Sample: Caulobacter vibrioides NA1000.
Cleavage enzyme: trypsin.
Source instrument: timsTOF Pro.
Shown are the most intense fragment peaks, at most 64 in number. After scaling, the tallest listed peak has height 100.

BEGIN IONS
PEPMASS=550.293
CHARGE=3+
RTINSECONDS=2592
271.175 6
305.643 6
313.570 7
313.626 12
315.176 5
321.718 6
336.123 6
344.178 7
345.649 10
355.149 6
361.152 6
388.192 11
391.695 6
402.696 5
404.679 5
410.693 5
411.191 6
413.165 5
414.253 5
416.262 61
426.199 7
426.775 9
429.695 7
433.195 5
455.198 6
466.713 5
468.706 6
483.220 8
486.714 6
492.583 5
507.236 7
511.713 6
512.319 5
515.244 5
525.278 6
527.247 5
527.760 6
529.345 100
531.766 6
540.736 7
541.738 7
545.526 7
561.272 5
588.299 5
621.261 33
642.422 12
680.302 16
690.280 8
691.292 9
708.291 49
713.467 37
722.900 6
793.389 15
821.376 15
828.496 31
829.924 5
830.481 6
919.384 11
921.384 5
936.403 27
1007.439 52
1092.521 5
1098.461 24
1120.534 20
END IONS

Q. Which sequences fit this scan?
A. REGYDSIDALIGALR (99%)

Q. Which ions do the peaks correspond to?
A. 416.262 is y4 | 529.345 is y5 | 642.422 is y6 | 321.718 is y6++ | 713.467 is y7 | 828.496 is y8 | 621.261 is b5 | 708.291 is b6 | 821.376 is b7 | 411.191 is b7++ | 936.403 is b8 | 468.706 is b8++ | 1007.439 is b9 | 1120.534 is b10 | 271.175 is y2-NH3 | 512.319 is y5-NH3 | 690.280 is b6-H2O | 345.649 is b6-H2O++ | 919.384 is b8-NH3 | 315.176 is a3 | 680.302 is a6

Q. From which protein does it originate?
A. protein-glutamate O-methyltransferase (CCNA_03586, A0A0H3CBZ1), residues 39 to 53.

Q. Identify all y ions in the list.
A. y4, y5, y6, y7 and y8.

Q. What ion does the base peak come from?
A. At m/z 529.345: y5, corresponding to the last 5 residues (IGALR), charge 1+.

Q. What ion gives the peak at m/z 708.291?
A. m/z 708.291 is identified as b6, representing the first 6 residues (REGYDS), charge 1+.